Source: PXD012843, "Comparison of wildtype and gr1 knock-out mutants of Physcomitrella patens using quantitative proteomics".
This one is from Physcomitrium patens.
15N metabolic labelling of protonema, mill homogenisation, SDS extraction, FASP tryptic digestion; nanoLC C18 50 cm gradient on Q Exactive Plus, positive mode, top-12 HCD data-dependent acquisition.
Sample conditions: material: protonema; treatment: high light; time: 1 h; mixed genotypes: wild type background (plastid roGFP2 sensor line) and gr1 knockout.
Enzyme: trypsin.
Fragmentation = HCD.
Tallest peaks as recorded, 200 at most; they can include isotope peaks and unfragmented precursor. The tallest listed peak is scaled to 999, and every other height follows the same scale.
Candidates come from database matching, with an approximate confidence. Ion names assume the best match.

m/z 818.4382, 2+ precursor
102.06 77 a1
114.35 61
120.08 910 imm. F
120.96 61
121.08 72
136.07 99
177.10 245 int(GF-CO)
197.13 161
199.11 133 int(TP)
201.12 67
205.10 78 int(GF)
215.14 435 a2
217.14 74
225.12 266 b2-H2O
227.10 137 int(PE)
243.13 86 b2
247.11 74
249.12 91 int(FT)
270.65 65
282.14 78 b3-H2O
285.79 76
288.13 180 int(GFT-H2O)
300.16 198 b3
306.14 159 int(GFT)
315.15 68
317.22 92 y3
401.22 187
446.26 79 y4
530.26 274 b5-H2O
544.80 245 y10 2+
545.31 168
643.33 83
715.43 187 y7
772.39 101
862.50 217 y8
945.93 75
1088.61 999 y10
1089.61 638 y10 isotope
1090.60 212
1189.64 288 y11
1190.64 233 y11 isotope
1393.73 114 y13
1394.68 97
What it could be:
- ELGFTPEFGLVEGLK: 99%
PTMs: none
Precursor mass error: +3.8 ppm
Bond coverage: 8 of 14
Residues the ladder does not order: E1-L2, P6-E7, G9-V11, G13-K15